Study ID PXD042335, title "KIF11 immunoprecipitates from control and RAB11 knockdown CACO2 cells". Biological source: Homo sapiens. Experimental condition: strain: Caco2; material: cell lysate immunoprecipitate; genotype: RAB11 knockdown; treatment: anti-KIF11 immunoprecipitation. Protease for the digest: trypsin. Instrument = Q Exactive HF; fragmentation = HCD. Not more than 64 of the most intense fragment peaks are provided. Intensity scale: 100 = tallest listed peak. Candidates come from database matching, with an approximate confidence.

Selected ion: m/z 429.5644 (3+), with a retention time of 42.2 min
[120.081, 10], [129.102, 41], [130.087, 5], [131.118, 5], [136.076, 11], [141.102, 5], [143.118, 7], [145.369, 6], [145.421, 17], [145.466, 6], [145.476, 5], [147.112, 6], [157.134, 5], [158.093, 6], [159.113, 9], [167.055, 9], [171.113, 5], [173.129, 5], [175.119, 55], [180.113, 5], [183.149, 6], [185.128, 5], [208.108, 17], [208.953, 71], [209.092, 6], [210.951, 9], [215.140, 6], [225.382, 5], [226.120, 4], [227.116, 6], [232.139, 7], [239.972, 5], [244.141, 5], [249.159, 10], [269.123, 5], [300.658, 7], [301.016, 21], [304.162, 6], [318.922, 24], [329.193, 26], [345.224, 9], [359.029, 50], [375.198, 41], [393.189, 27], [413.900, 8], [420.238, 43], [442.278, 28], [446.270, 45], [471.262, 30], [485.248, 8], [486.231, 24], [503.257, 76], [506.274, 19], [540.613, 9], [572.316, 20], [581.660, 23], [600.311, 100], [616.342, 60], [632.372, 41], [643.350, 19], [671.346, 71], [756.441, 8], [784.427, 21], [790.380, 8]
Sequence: SRLNEALQAER (near certain, 99%)
Modified residues: none; Molecular formula: C52H91N19O19; Theoretical neutral mass: 1285.6739 Da; Mass error: -1.9 ppm; Explained intensity: 46%; Backbone bonds with an ion: 8 of 10; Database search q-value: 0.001; Protein: Myomegalin (PDE4DIP, Q5VU43); Residues whose order the peaks leave open: S1-R2, L3-N4
Peaks accounted for: y1 (175.119); y2 (304.162); y3 (375.198); y4 (503.257); y5 (616.342); b2 (244.141); b4 (471.262); b5 (600.311); b5^2+ (300.658); b6 (671.346); b7 (784.427); y1-NH3 (158.093); y4-H2O (485.248); y4-NH3 (486.231); b2-NH3 (227.116); a5 (572.316); a6 (643.350); a7 (756.441); int AL-CO (157.134); int AL (185.128)